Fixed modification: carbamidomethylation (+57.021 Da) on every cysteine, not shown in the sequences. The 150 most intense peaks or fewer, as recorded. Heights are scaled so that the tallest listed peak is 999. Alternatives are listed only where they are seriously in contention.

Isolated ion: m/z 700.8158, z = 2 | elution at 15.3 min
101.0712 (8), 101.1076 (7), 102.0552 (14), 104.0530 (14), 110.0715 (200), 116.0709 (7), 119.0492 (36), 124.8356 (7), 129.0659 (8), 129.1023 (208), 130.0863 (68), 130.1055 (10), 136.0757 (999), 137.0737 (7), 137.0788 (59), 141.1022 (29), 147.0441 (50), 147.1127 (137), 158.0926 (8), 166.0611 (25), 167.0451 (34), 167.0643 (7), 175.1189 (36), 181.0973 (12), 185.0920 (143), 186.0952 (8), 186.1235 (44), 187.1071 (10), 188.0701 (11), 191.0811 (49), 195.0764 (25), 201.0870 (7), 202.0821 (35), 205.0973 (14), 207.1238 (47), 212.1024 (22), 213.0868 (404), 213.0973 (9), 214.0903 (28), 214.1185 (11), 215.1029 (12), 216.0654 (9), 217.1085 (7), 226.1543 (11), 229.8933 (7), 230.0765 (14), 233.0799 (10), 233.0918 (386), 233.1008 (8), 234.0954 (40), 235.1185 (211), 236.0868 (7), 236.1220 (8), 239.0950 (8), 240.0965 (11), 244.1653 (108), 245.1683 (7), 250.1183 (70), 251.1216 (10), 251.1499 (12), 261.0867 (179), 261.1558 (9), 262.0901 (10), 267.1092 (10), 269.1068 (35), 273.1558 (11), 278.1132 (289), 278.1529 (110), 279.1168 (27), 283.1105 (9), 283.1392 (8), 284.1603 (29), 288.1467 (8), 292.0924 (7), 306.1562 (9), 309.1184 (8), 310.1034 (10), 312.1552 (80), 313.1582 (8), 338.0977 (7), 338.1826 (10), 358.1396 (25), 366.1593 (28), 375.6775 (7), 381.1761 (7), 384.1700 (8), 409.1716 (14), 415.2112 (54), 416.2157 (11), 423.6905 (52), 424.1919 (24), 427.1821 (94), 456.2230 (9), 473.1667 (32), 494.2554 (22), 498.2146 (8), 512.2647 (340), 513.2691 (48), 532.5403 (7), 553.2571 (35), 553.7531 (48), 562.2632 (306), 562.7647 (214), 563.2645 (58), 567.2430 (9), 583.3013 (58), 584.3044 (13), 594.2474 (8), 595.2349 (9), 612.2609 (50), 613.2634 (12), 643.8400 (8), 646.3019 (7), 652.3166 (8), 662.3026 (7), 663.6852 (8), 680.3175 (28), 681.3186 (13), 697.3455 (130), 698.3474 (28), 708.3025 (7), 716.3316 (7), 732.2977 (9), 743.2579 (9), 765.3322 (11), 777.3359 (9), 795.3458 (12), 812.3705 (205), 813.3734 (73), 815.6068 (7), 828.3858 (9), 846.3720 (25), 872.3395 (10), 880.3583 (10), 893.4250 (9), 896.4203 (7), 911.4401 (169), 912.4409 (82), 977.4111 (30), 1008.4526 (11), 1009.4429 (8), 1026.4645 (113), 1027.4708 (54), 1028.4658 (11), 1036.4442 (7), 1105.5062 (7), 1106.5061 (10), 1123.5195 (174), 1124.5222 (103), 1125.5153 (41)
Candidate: YNPDVDNAPHMK
Estimated confidence: 99%
Calculated mass: 1399.6190 Da
Backbone bonds with an ion: 10 of 11
Protein match: Succinate dehydrogenase iron-sulfur subunit (sdhB, B6EHV3)
Protein positions: 10-21
Residues the ladder does not order: Y1-N2
Peak identities: imm K (101.1076), imm M (104.0530), imm H (110.0715), y1-18 (129.1023), y1-17 (130.0863), y1-18 M+1 (130.1055), imm Y (136.0757), imm Y M+1 (137.0788), y1 (147.1127), internal PD-28 (185.0920), internal PD-28 M+1 (186.0952), internal DV-28 (187.1071), internal DN-28 (202.0821), internal PH-28 (207.1238), internal NP (212.1024), internal PD (213.0868), internal PD M+1 (214.0903), internal DV (215.1029), internal DN (230.0765), internal PH (235.1185), internal PH M+1 (236.1220), a2 (250.1183), a2 M+1 (251.1216), b2-17 (261.0867), b2-17 M+1 (262.0901), internal HM (269.1068), b2 (278.1132), y2 (278.1529), b2 M+1 (279.1168), internal NAP (283.1392), internal APH (306.1562), internal PDV (312.1552), internal PDV M+1 (313.1582), b3-17 (358.1396), internal PHM (366.1593), y3 (415.2112), y3 M+1 (416.2157), internal PDVD (427.1821), y8^2+ (456.2230), b4-17 (473.1667), y4-18 (494.2554), y4 (512.2647), y4 M+1 (513.2691), y10-18^2+ (553.2571), y10-17^2+ (553.7531), y10^2+ (562.2632), y10^2+ M+1 (562.7647), y10^2+ M+2 (563.2645), y5 (583.3013), y5 M+1 (584.3044), internal PDVDNA (612.2609), internal PDVDNA M+1 (613.2634), y6-17 (680.3175), y6-17 M+1 (681.3186), y6 (697.3455), y6 M+1 (698.3474), y7-17 (795.3458), y7 (812.3705), y7 M+1 (813.3734), b8-17 (872.3395), y8-18 (893.4250), y8 (911.4401), y8 M+1 (912.4409), y9-18 (1008.4526), y9-17 (1009.4429), y9 (1026.4645), y9 M+1 (1027.4708), y9 M+2 (1028.4658), y10-18 (1105.5062), y10-18 M+1 (1106.5061), y10 (1123.5195), y10 M+1 (1124.5222)

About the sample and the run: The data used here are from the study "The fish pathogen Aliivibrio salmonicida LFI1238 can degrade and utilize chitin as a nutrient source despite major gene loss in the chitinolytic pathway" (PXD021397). Species sampled: Aliivibrio salmonicida LFI1238. Sample conditions: strain: LFI1238; medium: minimal medium with 1% beta-chitin as sole carbon source; time: mid-exponential phase. The enzyme used for digestion was trypsin. These are HCD spectra acquired on Q Exactive.